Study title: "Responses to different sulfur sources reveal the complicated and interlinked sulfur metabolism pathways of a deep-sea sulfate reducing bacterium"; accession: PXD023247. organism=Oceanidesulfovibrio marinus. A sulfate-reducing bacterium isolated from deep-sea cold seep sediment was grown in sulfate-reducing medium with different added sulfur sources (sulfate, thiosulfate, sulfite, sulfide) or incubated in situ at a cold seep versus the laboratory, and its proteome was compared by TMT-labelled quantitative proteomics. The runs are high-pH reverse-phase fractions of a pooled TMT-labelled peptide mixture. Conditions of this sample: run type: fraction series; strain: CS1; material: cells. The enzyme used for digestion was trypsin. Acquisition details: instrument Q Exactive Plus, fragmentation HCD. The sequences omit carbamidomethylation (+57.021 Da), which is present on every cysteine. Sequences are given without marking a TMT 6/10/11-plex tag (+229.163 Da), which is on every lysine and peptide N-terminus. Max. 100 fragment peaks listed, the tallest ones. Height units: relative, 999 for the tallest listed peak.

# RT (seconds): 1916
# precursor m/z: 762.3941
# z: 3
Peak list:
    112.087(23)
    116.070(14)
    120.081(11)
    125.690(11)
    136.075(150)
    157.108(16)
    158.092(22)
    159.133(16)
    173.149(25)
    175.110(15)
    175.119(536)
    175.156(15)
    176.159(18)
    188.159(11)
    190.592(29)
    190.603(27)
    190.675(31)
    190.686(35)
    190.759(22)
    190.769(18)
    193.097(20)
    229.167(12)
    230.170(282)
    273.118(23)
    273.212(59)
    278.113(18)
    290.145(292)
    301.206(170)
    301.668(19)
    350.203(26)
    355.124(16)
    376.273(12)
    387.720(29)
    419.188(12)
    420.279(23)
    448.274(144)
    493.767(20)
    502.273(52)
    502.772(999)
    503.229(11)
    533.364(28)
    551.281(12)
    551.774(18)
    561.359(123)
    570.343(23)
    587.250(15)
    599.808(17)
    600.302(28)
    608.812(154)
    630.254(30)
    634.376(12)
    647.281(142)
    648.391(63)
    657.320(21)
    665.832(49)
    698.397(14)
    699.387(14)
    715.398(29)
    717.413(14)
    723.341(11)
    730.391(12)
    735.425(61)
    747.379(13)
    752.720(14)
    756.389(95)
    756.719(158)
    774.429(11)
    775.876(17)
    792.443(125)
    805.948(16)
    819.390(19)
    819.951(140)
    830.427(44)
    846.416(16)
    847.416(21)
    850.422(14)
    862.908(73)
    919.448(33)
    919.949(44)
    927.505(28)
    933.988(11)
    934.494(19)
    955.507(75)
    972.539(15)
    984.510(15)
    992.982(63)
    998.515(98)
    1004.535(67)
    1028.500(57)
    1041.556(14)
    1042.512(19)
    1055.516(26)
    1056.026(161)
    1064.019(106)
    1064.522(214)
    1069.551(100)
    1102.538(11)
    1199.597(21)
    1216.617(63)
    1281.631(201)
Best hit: AFISSGYNPDKPMEDR
How sure: 0.99
Elemental formula: C95[13C]8H159N23[15N]2O31S
Calculated mass: 2284.1564 Da
Share of listed intensity explained: 82%
Protein match: Dissimilatory-type sulfite reductase subunit beta (dsrB, A0A6P1ZKV4)
Species: Oceanidesulfovibrio marinus
Order not shown by the fragments: P9-D10, P12-M13
Identified fragments: immonium R-17 (112.087), immonium F (120.081), immonium Y (136.075), y1-18 (157.108), y1-17 (158.092), y1 (175.119), cleaved tag (230.170), y2-17 (273.118), a1 (273.212), int YN (278.113), y2 (290.145), b1 (301.206), y3 (419.188), a2 (420.279), b2 (448.274), y6-18(2+) (493.767), y6(2+) (502.772), a3 (533.364), y7-18(2+) (551.281), y7-17(2+) (551.774), b3 (561.359), int PDK (570.343), y8-18(2+) (599.808), y8-17(2+) (600.302), y8(2+) (608.812), y5-17 (630.254), y5 (647.281), b4 (648.391), y9-17(2+) (657.320), y9(2+) (665.832), int KPME (715.398), b5-18 (717.413), b5 (735.425), parent-18(3+) (756.389), parent-17(3+) (756.719), b6-18 (774.429), y11(2+) (775.876), b6 (792.443), y12(2+) (819.390), b11(2+) (819.951), y13(2+) (862.908), y14(2+) (919.448), y14(2+) isotope (919.949), b13(2+) (933.988), b13(2+) isotope (934.494), b7 (955.507), y15(2+) (992.982), b14(2+) (998.515), y6 (1004.535), a8 (1041.556), b15(2+) (1056.026), b8 (1069.551), y7-17 (1102.538), y8-17 (1199.597), y8 (1216.617), b10 (1281.631)